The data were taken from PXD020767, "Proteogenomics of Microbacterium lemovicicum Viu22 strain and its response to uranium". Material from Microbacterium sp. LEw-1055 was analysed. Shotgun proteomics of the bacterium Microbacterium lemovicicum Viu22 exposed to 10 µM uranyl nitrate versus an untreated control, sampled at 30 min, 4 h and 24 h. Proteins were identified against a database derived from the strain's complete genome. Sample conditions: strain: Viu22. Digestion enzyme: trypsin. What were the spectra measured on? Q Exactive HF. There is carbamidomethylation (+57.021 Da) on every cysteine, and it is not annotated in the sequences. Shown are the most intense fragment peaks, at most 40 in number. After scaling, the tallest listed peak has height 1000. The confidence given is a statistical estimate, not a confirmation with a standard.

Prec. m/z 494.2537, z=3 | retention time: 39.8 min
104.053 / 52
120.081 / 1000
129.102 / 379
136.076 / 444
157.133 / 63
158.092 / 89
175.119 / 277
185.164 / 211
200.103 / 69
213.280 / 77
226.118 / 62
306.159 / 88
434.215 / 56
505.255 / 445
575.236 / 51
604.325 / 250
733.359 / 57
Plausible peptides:
* LVKDEYEVAQMR (99%)
Monoisotopic mass: 1479.7392 Da
Error: +0.1 ppm
Bonds covered: 6 of 11
Neutral mass: 1479.739 Da
Stretches of unproven order: L1-Y6
Interpreted peaks:
- 505.255: y4
- 136.076: immonium Y
- 175.119: y1
- 604.325: y5
- 185.164: a2
- 158.092: y1-NH3
- 306.159: y2
- 200.103: internal AQ
- 733.359: y6
- 434.215: y3
- 104.053: immonium M